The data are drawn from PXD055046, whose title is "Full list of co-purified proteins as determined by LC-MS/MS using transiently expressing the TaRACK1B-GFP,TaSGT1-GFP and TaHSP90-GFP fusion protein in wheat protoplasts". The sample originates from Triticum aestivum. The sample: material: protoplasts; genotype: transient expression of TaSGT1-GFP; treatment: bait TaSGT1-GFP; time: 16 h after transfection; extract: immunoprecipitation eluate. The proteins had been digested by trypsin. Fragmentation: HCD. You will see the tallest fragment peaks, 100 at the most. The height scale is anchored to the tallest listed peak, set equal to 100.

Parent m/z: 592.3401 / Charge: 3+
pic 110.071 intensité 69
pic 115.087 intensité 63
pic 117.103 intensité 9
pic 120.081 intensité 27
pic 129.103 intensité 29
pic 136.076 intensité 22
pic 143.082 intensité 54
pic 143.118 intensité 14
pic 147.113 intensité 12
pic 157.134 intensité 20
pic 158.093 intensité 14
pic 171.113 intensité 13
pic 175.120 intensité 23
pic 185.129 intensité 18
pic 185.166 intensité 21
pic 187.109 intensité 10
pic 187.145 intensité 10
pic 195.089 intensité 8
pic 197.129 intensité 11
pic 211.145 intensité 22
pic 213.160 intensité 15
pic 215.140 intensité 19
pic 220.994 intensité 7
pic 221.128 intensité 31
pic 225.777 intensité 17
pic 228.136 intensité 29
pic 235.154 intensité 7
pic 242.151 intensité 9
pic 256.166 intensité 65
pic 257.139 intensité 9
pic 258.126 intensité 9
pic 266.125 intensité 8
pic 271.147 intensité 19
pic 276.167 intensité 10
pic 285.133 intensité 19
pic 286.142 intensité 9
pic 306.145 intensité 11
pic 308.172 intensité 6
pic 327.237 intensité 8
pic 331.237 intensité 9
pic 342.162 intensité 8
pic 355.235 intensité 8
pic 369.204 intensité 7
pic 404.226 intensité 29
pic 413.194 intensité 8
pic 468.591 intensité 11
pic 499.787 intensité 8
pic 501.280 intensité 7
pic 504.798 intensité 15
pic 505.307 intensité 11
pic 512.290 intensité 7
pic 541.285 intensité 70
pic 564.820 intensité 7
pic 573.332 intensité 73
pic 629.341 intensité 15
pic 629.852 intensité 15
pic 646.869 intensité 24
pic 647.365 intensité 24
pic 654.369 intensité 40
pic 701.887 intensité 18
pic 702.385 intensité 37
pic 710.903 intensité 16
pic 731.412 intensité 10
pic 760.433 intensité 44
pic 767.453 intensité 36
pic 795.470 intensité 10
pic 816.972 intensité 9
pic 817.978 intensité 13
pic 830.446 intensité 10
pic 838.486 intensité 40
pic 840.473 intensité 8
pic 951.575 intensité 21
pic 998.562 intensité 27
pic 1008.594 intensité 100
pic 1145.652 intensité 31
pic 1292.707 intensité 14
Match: AALVQFHGLALLHQTR
Probability: 99%
Formula: C81H131N25O20 | Monoisotopic mass: 1774.0002 Da | Precursor mass error: -1.0 ppm | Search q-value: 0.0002 | Stretches of unproven order: none
Peak labels:
- 110.07: imm(H)
- 115.09: a2
- 120.08: imm(F)
- 143.08: b2
- 143.12: internal-GL-CO
- 157.13: internal-AL-CO
- 158.09: y1-NH3
- 171.11: internal-GL
- 175.12: y1
- 185.13: internal-AL
- 185.17: internal-LV-CO
- 195.09: internal-HG
- 213.16: internal-LV
- 228.14: internal-VQ
- 242.15: internal-GLA
- 256.17: b3
- 257.14: internal-FH-CO
- 266.13: internal-HQ
- 271.15: y4++
- 276.17: y2
- 285.13: internal-FH
- 308.17: internal-HGL
- 327.24: a4
- 355.24: b4
- 404.23: y3
- 413.19: internal-QFH
- 504.80: y9++
- 541.29: y4
- 564.82: y10-NH3++
- 573.33: y10++
- 646.87: y11++
- 647.37: y11++ M+1
- 654.37: y5
- 701.89: y12-H2O++
- 702.39: y12-NH3++
- 710.90: y12++
- 760.43: y13++
- 767.45: y6
- 816.97: y14++
- 838.49: y7
- 951.58: y8
- 1008.59: y9
- 1145.65: y10